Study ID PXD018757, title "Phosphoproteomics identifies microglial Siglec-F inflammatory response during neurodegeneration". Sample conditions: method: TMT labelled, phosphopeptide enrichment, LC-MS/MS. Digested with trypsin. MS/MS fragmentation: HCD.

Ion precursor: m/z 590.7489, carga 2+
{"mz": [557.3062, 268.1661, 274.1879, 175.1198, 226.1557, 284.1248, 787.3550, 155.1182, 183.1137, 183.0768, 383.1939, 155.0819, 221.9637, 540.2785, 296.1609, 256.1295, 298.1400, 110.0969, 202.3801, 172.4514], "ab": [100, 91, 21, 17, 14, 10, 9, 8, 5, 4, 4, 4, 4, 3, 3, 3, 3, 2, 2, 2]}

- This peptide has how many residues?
  Number of residues: 10.

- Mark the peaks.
  y(1) +R at 175.1198, y(2) +V at 274.1879, y(5) +PGE at 557.3062, y(7) +DD at 787.3550, y(5)-NH3 at 540.2785, b(2)-H3PO4 at 183.0768, b(3)-H3PO4 at 296.1609, internal-PG at 155.0819, internal-PGE at 284.1248, internal-PGEV at 383.1939

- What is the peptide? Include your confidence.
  {"[+42.0106]-AS[+79.9663]LDDPGEVR": 0.99}

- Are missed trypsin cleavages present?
  The peptide contains none.

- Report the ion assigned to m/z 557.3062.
  m/z 557.3062 is identified as y(5), representing the last 5 residues (PGEVR), charge 1+.